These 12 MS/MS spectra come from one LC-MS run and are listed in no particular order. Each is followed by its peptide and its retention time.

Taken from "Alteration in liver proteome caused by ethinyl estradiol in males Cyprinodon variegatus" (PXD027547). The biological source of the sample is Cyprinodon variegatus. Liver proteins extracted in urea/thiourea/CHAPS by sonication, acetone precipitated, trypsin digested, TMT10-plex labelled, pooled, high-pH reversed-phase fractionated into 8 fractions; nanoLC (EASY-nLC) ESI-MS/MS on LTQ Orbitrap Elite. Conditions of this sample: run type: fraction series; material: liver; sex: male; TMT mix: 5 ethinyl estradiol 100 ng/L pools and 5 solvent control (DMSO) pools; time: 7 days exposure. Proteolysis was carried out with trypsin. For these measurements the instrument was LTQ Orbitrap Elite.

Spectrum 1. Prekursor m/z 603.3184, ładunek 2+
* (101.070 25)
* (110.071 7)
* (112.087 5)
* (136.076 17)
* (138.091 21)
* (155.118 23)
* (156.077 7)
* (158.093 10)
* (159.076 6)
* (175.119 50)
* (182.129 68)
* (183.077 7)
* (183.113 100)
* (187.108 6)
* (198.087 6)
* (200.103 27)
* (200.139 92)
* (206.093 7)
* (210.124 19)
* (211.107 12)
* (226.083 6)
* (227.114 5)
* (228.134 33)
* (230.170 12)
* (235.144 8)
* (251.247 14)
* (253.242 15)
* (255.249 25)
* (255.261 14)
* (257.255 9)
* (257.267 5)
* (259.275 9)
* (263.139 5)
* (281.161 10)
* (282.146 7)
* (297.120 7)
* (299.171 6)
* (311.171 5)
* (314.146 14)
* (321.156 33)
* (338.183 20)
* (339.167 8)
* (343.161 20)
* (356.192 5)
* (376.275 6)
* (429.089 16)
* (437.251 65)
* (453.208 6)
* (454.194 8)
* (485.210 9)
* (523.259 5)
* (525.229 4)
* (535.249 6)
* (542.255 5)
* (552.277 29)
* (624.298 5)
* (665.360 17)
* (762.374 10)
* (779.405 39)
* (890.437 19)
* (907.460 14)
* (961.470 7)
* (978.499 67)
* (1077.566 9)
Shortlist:
1. QVAQNLDVYR: 99%
Identified fragments: a2 at 200.14, y8 at 978.50, y3 at 437.25, y1 at 175.12, y6 at 779.41, y2-NH3 at 321.16, b2 at 228.13, y4 at 552.28, int. AQ at 200.10, a1 at 101.07, int. NLD at 343.16, y2 at 338.18, y7-NH3 at 890.44, b2-H2O at 210.12, y5 at 665.36, immonium Y at 136.08, int. AQN at 314.15, y7 at 907.46, b2-NH3 at 211.11, y6-NH3 at 762.37, b3-H2O at 281.16, y1-NH3 at 158.09, y9 at 1077.57, int. VY-CO at 235.14, y8-NH3 at 961.47, b3-NH3 at 282.15, b3 at 299.17, y4-NH3 at 535.25, immonium R-NH3 at 112.09, int. VY at 263.14, int. QNL at 356.19, b5-H2O at 523.26
Recorded at 68.1 min

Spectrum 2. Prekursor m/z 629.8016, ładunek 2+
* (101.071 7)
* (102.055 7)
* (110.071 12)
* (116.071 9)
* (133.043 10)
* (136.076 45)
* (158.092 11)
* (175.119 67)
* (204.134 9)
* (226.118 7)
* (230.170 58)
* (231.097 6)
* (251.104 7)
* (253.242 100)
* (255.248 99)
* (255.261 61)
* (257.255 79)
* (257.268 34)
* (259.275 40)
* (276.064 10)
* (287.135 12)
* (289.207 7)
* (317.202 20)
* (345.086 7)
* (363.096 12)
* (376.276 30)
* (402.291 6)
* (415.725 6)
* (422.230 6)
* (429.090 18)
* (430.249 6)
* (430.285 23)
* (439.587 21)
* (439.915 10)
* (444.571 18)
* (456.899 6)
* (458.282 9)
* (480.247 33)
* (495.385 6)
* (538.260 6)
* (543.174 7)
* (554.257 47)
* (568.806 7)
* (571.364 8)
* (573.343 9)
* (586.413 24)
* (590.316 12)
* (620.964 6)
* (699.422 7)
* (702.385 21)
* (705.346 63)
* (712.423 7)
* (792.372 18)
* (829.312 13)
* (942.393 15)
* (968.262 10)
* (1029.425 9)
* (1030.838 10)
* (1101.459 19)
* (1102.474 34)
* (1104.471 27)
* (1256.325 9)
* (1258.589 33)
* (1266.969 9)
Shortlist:
1. (+229.16)-SIC(+57.02)DSYER: 99%
Identified fragments: y1 at 175.12, b4 at 705.35, whole tag at 230.17, y4 at 554.26, immonium Y at 136.08, parent at 1258.59, b2 at 430.29, b1 at 317.20, b5 at 792.37, y7 at 942.39, y6 at 829.31, y2-NH3 at 287.14, int. C(+57.02)DS at 363.10, b3 at 590.32, y1-NH3 at 158.09, immonium C(cam) at 133.04, immonium E at 102.06, int. C(+57.02)DS-H2O at 345.09, a1 at 289.21, a2 at 402.29
Recorded at 64.6 min

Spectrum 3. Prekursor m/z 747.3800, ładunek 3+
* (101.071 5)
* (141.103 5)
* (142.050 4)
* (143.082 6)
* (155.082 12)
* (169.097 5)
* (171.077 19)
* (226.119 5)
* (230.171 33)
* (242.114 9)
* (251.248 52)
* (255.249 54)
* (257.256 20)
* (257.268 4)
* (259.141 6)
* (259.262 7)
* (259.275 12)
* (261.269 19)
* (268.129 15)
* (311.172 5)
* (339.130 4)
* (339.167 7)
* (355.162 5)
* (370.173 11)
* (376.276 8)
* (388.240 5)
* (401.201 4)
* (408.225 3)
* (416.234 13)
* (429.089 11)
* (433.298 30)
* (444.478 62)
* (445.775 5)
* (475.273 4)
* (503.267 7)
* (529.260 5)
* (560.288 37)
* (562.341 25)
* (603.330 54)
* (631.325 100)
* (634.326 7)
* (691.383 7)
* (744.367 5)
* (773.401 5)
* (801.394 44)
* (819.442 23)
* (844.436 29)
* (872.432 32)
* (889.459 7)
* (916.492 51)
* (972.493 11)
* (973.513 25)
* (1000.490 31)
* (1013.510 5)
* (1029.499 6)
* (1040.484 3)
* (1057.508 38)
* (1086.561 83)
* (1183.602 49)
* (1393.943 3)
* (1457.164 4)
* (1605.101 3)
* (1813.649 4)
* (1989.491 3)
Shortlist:
1. (+229.16)-GESGAP(+15.99)GAQGPP(+15.99)GPAGEEGK(+229.16): 90%
Identified fragments: b5 at 631.33, y9 at 1086.56, a5 at 603.33, y7 at 916.49, b7 at 801.39, b10 at 1057.51, b4 at 560.29, whole tag at 230.17, b8 at 872.43, b9 at 1000.49, y2 at 433.30, a8 at 844.44, y3 at 562.34, y8 at 973.51, y6 at 819.44, int. P(+15.99)G at 171.08, int. GPP(+15.99) at 268.13, b2 at 416.23, int. GP at 155.08, a9 at 972.49, int. P(+15.99)GAQ at 370.17, int. GAP(+15.99) at 242.11, y1 at 376.28, b3 at 503.27, y4 at 691.38, int. P(+15.99)GPA at 339.17, int. P(+15.99)G-CO at 143.08, a7 at 773.40, b6 at 744.37, int. PA-CO at 141.10, a2 at 388.24, immonium Q at 101.07, int. GPA at 226.12, int. PA at 169.10, int. PAGE at 355.16, a3 at 475.27, b10-NH3 at 1040.48
Recorded at 62.7 min

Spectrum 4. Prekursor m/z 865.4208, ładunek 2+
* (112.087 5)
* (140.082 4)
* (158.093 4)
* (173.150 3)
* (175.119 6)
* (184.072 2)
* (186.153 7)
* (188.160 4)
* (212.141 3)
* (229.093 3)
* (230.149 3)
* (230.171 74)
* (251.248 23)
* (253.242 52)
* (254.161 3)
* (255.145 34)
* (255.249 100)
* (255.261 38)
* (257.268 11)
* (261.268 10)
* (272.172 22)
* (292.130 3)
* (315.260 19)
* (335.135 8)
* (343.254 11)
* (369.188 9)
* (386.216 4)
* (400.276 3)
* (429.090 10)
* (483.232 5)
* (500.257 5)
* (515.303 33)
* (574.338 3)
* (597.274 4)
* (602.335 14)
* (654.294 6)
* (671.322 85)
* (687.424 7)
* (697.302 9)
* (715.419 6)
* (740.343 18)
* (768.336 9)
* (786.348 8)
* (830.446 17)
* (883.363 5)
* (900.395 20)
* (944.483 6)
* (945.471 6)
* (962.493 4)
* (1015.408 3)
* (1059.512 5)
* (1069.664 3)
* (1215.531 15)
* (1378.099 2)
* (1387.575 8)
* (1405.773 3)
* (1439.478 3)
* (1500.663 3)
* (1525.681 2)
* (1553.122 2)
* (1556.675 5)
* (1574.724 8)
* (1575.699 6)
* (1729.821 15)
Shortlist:
1. (+229.16)-IGDSLDNN(+0.98)GNNNPR: 99%
Identified fragments: y6 at 671.32, whole tag at 230.17, y2-NH3 at 255.15, b3 at 515.30, y2 at 272.17, y8 at 900.40, a1 at 315.26, b6 at 830.45, y11 at 1215.53, parent at 1729.82, b4 at 602.34, b1 at 343.25, y3-NH3 at 369.19, y13 at 1387.58, y7 at 786.35, a5 at 687.42, y6-NH3 at 654.29, b5 at 715.42, b7 at 944.48, y1 at 175.12, y8-NH3 at 883.36, immonium R-NH3 at 112.09, b8 at 1059.51, y4 at 500.26, y4-NH3 at 483.23, y5-NH3 at 597.27, y1-NH3 at 158.09, y3 at 386.22, a4 at 574.34, b2 at 400.28, int. NN at 229.09, y2-H2O at 254.16
Recorded at 77.2 min

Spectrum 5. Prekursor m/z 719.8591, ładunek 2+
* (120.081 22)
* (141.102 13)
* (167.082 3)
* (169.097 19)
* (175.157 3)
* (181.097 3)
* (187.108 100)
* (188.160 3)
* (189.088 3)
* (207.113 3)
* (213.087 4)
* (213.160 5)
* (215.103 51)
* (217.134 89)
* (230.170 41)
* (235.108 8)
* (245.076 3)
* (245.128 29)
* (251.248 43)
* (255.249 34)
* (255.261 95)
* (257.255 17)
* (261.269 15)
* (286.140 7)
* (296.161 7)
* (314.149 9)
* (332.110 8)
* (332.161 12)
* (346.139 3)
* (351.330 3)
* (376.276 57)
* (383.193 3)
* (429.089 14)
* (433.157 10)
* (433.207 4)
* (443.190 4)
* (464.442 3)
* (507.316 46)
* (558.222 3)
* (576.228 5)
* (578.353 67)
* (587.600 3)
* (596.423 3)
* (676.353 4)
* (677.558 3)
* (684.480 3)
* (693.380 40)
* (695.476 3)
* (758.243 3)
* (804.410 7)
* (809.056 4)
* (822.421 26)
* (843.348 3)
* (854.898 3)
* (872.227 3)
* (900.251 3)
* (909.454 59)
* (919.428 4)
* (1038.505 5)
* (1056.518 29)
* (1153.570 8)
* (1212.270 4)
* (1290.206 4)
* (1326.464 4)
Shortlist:
1. DVAPFSEDAMK(+229.16): 99%
Identified fragments: a2 at 187.11, int. PF-CO at 217.13, y3 at 578.35, y6 at 909.45, y1 at 376.28, b2 at 215.10, y2 at 507.32, whole tag at 230.17, y4 at 693.38, int. PF at 245.13, y7 at 1056.52, y5 at 822.42, immonium F at 120.08, int. AP at 169.10, int. AP-CO at 141.10, int. PFS at 332.16, int. PFS-H2O at 314.15, y8 at 1153.57, int. FS at 235.11, int. SED at 332.11, b3 at 286.14, y5-H2O at 804.41, int. PFSED at 576.23, y7-H2O at 1038.51, y4-NH3 at 676.35, int. ED at 245.08, int. FS-CO at 207.11, b8-H2O at 843.35, b4 at 383.19
Recorded at 108.2 min

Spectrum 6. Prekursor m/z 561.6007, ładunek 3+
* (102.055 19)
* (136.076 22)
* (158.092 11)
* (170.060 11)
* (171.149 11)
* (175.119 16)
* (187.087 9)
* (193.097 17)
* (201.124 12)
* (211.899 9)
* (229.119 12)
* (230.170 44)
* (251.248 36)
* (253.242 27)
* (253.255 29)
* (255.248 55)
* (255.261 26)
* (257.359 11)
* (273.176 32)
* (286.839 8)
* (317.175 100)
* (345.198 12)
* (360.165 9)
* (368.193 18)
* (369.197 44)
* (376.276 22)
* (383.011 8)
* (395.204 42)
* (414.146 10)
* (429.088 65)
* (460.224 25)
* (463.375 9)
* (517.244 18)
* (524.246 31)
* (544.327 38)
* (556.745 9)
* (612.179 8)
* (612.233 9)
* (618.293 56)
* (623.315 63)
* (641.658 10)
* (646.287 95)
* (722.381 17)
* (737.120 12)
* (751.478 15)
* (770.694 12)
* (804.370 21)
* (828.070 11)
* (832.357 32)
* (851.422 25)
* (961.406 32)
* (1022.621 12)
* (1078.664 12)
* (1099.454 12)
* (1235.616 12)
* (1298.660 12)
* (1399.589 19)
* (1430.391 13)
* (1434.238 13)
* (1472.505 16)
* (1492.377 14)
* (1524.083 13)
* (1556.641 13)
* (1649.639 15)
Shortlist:
1. (+229.16)-DN(+0.98)GEWEVVEGYR: 99%
Identified fragments: b4 at 646.29, y5 at 623.32, a4 at 618.29, whole tag at 230.17, y3 at 395.20, b6 at 961.41, b5 at 832.36, y4 at 524.25, y7 at 851.42, b2 at 460.22, immonium Y at 136.08, a5 at 804.37, immonium E at 102.06, b3 at 517.24, y6 at 722.38, y1 at 175.12, b1 at 345.20, y1-NH3 at 158.09
Recorded at 121.6 min

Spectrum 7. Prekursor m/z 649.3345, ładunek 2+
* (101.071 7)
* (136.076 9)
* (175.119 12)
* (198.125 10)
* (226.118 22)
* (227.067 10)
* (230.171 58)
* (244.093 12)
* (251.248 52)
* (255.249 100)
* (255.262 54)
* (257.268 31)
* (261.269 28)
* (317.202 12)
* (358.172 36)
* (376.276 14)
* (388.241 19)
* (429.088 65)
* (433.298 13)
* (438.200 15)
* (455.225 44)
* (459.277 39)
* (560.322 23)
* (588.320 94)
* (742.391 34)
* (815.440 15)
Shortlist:
1. (+229.16)-SAAEPGTPPQN: 99%
Identified fragments: b4 at 588.32, whole tag at 230.17, y4 at 455.23, b3 at 459.28, y3 at 358.17, b6 at 742.39, a4 at 560.32, b2 at 388.24, y4-NH3 at 438.20, b1 at 317.20, y2-NH3 at 244.09, immonium Q at 101.07
Recorded at 58.1 min

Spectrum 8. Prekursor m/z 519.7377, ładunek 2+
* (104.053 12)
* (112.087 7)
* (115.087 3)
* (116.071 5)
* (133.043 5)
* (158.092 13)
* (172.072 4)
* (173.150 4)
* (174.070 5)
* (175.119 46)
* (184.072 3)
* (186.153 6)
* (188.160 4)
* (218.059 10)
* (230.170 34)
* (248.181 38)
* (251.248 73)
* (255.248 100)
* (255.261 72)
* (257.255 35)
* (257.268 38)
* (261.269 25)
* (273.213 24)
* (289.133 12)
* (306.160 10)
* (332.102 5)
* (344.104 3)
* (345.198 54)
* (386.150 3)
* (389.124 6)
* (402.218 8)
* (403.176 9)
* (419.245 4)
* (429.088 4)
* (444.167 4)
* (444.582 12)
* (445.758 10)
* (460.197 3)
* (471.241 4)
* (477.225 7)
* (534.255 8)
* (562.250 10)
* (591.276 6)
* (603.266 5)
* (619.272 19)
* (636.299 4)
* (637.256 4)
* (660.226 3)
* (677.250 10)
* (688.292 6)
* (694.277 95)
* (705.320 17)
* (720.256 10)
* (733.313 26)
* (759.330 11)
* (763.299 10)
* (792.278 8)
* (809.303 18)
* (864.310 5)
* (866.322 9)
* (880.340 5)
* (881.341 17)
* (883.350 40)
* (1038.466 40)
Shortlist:
1. (+229.16)-N(+0.98)GC(+57.02)GNMR: 99%
Identified fragments: y6 at 694.28, b1 at 345.20, y1 at 175.12, parent at 1038.47, whole tag at 230.17, b5 at 733.31, b4 at 619.27, a5 at 705.32, y1-NH3 at 158.09, y2-NH3 at 289.13, immonium M at 104.05, y6-NH3 at 677.25, b3 at 562.25, y2 at 306.16, y3-NH3 at 403.18, a3 at 534.26, b2 at 402.22, immonium R-NH3 at 112.09, y4 at 477.23, a4 at 591.28, int. GC(+57.02)GN at 389.12, immonium C(cam) at 133.04, int. C(+57.02)GN at 332.10, y5 at 637.26, y4-NH3 at 460.20
Recorded at 36.4 min

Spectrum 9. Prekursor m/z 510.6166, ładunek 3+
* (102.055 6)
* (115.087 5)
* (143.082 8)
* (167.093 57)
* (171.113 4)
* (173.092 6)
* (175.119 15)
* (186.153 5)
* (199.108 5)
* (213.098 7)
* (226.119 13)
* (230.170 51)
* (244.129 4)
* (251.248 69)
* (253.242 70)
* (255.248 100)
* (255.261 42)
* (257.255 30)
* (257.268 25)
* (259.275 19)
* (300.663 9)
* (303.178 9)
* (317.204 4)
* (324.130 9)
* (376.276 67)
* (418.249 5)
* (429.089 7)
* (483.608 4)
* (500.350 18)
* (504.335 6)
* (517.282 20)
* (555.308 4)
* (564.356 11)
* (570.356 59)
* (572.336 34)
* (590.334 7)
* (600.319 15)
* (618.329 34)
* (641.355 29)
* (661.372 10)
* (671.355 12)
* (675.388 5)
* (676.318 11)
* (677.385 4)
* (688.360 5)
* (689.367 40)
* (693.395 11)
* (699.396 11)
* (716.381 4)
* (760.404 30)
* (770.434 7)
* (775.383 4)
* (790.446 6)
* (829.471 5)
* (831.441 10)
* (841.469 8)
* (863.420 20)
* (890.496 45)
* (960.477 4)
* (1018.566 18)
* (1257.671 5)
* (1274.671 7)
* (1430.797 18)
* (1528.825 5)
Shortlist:
1. (+229.16)-SEATAAAEH(+57.02)K(+229.16): 90%
Identified fragments: y1 at 376.28, y2 at 570.36, whole tag at 230.17, b5 at 689.37, b4 at 618.33, b6 at 760.40, b3 at 517.28, b4-H2O at 600.32, int. ATA-H2O at 226.12, b5-H2O at 671.36, y3 at 699.40, b7 at 831.44, a5 at 661.37, y5 at 841.47, y4 at 770.43, a4 at 590.33, immonium E at 102.06, a2 at 418.25, int. ATA at 244.13, b1 at 317.20, b8 at 960.48
Recorded at 43.8 min

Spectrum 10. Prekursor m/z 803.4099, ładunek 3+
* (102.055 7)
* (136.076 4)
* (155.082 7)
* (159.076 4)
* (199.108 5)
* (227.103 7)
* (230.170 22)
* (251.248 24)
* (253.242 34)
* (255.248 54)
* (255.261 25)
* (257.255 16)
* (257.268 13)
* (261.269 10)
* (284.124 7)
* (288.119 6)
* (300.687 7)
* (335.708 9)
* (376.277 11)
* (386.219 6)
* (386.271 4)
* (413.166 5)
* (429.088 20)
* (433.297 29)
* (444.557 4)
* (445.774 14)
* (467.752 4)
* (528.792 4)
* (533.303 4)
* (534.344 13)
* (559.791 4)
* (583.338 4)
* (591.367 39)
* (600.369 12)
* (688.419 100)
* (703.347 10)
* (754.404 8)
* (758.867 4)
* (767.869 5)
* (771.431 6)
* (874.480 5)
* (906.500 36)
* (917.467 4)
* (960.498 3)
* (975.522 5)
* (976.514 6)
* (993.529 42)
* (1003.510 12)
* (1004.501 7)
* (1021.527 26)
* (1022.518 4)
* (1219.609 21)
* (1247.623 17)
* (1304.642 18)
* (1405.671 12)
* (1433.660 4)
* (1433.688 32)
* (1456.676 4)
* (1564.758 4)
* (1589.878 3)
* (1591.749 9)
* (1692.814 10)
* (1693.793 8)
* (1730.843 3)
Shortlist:
1. (+229.16)-RVN(+0.98)GNYSPEGETGEPGTGK(+229.16): 95%
Identified fragments: y5 at 688.42, a7 at 993.53, y4 at 591.37, b11 at 1433.69, y2 at 433.30, b7 at 1021.53, whole tag at 230.17, b10 at 1304.64, b9 at 1247.62, y3 at 534.34, b7-H2O at 1003.51, b3 at 600.37, y1 at 376.28, y5-H2O++ at 335.71, b13 at 1591.75, b5-NH3 at 754.40, int. PE at 227.10, b3++ at 300.69, int. PEG at 284.12, int. PG at 155.08, immonium E at 102.06, b7-NH3 at 1004.50, b5 at 771.43, int. GET at 288.12, b5++ at 386.22, y8 at 975.52, y7 at 874.48, int. PE-CO at 199.11, int. PEGE at 413.17, b12++ at 767.87, int. TG at 159.08, immonium Y at 136.08, b3-NH3 at 583.34, b6++ at 467.75, b12-H2O++ at 758.87, b1 at 386.27, b6-NH3 at 917.47, b8++ at 559.79
Recorded at 70.0 min

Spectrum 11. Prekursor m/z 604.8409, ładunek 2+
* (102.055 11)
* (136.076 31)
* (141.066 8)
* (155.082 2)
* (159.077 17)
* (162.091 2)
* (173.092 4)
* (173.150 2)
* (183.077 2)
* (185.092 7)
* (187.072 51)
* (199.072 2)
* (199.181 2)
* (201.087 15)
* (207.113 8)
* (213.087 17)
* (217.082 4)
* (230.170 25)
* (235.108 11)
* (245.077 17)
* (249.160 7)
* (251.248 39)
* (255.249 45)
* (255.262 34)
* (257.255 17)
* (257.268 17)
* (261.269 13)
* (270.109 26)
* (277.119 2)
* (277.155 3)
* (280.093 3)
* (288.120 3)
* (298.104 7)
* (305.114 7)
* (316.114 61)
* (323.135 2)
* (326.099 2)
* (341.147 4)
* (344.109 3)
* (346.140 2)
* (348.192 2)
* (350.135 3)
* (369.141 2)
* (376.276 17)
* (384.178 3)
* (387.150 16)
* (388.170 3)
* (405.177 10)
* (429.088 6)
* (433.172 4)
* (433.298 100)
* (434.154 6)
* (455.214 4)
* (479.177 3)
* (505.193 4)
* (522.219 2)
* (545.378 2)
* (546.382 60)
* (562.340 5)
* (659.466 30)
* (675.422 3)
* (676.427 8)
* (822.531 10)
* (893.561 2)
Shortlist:
1. ADEAYLIGK(+229.16): 99%
Identified fragments: y2 at 433.30, b3 at 316.11, y3 at 546.38, b2 at 187.07, immonium Y at 136.08, y4 at 659.47, whole tag at 230.17, int. DE at 245.08, y1 at 376.28, a2 at 159.08, b4 at 387.15, int. EA at 201.09, int. AY at 235.11, immonium E at 102.06, y5 at 822.53, int. AY-CO at 207.11, int. YL-CO at 249.16, b3-H2O at 298.10, int. EA-CO at 173.09, int. DE-CO at 217.08, a3 at 288.12, int. DEAY at 479.18, int. YL at 277.16, int. EA-H2O at 183.08, b4-H2O at 369.14, y6 at 893.56, int. AYL at 348.19
Recorded at 97.0 min

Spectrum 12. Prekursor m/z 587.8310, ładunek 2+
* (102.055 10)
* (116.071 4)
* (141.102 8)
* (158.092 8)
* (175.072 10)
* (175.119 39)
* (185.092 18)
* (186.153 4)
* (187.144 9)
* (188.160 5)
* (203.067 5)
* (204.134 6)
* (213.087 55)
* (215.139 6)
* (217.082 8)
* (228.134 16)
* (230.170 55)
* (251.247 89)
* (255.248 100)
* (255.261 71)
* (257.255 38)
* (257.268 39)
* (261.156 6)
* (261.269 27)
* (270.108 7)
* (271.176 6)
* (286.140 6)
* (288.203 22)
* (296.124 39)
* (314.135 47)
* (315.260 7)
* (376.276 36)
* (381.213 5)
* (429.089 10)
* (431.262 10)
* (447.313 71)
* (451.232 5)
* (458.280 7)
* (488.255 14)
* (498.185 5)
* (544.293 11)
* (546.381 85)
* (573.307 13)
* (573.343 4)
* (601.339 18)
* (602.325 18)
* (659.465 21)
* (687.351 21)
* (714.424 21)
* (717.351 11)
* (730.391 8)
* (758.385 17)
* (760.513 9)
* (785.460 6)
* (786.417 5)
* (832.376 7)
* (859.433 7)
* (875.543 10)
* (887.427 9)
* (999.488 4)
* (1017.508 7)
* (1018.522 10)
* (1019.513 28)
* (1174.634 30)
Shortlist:
1. DSPDTIVAK(+229.16): 99%
Identified fragments: y3 at 546.38, y2 at 447.31, whole tag at 230.17, y1 at 376.28, y4 at 659.47, y6 at 875.54, a2 at 175.07, y5 at 760.51, b5-H2O at 498.19, b2 at 203.07
Recorded at 76.9 min